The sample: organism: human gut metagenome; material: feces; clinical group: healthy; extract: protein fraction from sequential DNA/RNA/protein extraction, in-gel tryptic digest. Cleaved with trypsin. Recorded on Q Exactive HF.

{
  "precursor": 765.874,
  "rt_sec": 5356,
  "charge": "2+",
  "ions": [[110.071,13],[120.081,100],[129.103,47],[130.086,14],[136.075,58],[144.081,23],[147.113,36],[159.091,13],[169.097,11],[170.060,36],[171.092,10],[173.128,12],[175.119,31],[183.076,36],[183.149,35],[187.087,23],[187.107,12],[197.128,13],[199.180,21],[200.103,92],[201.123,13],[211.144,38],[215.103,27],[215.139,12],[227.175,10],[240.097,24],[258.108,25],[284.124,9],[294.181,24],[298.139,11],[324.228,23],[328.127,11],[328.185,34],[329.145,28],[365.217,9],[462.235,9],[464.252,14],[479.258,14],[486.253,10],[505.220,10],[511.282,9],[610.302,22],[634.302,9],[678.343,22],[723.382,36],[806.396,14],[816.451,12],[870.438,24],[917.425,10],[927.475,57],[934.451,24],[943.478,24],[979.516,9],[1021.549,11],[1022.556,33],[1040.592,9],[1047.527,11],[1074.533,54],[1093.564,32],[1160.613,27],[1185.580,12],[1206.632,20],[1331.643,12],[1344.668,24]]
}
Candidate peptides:
1. AQEQFGFLMNAFK (99%)
Elemental formula: C71H103N17O19S
Calculated mass: 1529.7337 Da
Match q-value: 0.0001
Explained peaks: 120.08 (imm F), 129.10 (y1-18), 130.09 (y1-17), 147.11 (y1), 183.08 (b2-17), 200.10 (b2), 294.18 (y2), 329.15 (b3), 365.22 (y3), 462.24 (y4-17), 479.26 (y4), 610.30 (y5), 723.38 (y6), 927.48 (y8), 1074.53 (y9), 1185.58 (y10-17), 1331.64 (y11)